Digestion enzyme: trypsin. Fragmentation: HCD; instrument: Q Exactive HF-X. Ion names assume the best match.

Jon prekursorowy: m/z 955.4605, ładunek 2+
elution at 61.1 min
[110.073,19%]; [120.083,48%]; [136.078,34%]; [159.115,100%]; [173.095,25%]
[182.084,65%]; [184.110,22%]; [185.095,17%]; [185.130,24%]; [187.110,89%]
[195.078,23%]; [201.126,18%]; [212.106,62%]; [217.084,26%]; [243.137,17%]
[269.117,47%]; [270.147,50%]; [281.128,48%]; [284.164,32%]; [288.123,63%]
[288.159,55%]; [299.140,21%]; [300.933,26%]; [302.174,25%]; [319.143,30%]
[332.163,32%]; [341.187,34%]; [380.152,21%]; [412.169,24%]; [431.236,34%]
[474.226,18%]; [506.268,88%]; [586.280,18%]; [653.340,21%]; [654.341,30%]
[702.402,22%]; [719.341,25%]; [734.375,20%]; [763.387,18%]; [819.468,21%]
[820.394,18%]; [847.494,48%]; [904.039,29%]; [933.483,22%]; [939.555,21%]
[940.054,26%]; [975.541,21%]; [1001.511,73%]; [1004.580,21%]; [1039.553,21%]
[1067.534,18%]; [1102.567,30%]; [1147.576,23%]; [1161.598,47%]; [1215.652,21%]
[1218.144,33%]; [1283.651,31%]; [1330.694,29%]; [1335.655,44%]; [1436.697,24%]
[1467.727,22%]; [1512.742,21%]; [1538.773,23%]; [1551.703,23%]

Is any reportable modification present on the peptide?
No reportable modification.

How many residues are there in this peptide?
A total of 18 residues.

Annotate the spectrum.
| m/z | ion |
|---|---|
| 110.073 | imm. H |
| 136.078 | imm. Y |
| 159.115 | a2 |
| 182.084 | y1 |
| 187.110 | b2 |
| 269.117 | y2 |
| 270.147 | b3-H2O |
| 288.123 | TAD internal |
| 288.159 | b3 |
| 341.187 | b4-H2O |
| 380.152 | y3-H2O |
| 474.226 | b5 |
| 719.341 | y6 |
| 820.394 | y7 |
| 933.483 | y8 |
| 1147.576 | y10 |
| 1436.697 | y13 |
| 1512.742 | b15 |

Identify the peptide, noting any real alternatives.
1) SVTADTGMDVLTHAIESY - very high, 99%